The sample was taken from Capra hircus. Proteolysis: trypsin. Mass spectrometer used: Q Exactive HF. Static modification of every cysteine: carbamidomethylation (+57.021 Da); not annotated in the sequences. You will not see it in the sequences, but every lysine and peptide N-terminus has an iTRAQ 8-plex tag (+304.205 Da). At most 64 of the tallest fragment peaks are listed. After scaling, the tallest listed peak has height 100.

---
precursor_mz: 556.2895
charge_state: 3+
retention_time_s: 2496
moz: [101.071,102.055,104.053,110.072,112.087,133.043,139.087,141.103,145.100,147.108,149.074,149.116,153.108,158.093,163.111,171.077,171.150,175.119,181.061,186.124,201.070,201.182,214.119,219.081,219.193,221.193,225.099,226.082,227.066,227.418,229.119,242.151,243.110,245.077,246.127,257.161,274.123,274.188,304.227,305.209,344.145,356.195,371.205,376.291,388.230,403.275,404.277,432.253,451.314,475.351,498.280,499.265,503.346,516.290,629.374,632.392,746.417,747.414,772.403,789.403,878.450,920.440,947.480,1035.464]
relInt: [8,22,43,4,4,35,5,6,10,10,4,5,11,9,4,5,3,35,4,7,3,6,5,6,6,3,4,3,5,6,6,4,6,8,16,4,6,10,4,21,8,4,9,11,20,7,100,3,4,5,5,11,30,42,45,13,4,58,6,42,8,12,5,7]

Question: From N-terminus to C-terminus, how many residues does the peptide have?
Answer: It has 11 residues.

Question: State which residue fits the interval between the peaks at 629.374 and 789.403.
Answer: Gap of 160.029 observed, consistent with residue mass 160.031 for cysteine (C) with carbamidomethylation.

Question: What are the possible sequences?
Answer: VVEDMCLQNVR (very high)

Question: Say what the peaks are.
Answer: 101.071: immonium Q | 102.055: immonium E | 104.053: immonium M | 112.087: immonium R-17 | 133.043: immonium C(cam) | 158.093: y1-17 | 175.119: y1 | 186.124: NV-28 internal | 214.119: NV internal | 227.066: ED-18 internal | 229.119: VE internal | 242.151: LQ internal | 243.110: QN internal | 245.077: ED internal | 246.127: CL-28 internal | 257.161: y2-17 | 274.123: CL internal | 274.188: y2 | 344.145: VED internal | 356.195: LQN internal | 371.205: y3-17 | 376.291: a1 | 388.230: y3 | 404.277: b1 | 475.351: a2 | 498.280: y4-18 | 499.265: y4-17 | 503.346: b2 | 516.290: y4 | 629.374: y5 | 632.392: b3 | 747.414: b4 | 789.403: y6 | 878.450: b5 | 920.440: y7 | 1035.464: y8

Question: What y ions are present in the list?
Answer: y1, y2, y3, y4, y5, y6, y7 and y8.

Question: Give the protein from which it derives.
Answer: EMI domain-containing protein (A0A8C2S2V5), residues 555 to 565; number of other genes with the same peptide: 3.

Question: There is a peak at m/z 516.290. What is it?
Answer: m/z 516.290 is assigned as y4, that is, the last 4 residues (QNVR), charge 1+.

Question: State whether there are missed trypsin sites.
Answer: None.